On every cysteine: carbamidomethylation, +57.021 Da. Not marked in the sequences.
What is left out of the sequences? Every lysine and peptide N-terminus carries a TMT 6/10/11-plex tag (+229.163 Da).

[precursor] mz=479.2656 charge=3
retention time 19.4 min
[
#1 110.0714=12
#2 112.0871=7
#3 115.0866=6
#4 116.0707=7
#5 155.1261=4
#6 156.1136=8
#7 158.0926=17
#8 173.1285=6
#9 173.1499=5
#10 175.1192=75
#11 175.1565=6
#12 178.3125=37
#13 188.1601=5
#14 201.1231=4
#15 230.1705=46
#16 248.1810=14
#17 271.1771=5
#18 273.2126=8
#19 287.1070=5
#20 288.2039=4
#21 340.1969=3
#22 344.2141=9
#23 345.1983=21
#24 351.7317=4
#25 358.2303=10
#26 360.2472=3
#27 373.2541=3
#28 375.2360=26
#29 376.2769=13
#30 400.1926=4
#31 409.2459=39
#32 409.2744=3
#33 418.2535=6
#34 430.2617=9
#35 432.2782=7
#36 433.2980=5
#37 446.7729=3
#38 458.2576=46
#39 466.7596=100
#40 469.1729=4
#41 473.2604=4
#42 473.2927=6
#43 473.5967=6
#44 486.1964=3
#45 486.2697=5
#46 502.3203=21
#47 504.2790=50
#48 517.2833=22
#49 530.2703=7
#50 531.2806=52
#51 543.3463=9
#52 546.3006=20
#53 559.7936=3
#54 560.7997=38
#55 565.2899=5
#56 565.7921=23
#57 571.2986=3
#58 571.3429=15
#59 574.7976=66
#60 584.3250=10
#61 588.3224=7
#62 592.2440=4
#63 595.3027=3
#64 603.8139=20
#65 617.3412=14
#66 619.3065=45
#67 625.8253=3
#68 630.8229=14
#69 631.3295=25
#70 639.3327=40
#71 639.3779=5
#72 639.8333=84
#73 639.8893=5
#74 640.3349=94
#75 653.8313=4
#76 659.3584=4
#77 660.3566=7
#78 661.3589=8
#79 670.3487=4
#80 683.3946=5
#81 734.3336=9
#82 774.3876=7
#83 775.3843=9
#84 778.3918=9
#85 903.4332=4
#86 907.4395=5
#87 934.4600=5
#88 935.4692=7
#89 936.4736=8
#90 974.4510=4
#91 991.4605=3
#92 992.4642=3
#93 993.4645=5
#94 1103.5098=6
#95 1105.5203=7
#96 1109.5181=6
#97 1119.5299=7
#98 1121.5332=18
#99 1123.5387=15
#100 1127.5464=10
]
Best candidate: DKDDESLR
Assignment confidence: 99%
Modified residues: only the fixed ones
Calculated monoisotopic mass: 1434.7720 Da
Mass error: +2.1 ppm
Explained intensity: 42%
Backbone bonds with an ion: 7 of 7
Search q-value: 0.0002
Order not fixed by the main ion series: none
Explained peaks:
175.1192,y1 +R
288.2039,y2 +L
375.2360,y3 +S
504.2790,y4 +E
619.3065,y5 +D
734.3336,y6 +D
546.3006,y7 2+ +K
345.1983,b1 +D
351.7317,b2 2+ +K
409.2459,b3 2+ +D
466.7596,b4 2+ +D
531.2806,b5 2+ +E
574.7976,b6 2+ +S
158.0926,y1-NH3
271.1771,y2-NH3
486.2697,y4-H2O
565.7921,b6-H2O 2+
473.2604,precursor-H2O 3+
588.3224,int KDD
112.0871,imm R-NH3
230.1705,tag ion
473.5967,precursor-H2O 3+ isotope

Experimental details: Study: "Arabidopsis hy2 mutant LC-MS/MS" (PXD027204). Biological source: Arabidopsis thaliana. Sample details: strain: Col-4; material: seedlings; genotype: wild type; medium: half-strength Murashige and Skoog, 1% sucrose, agar; fraction: 5. Enzyme used for proteolysis: trypsin. Acquisition details: instrument Orbitrap Fusion Lumos, fragmentation HCD.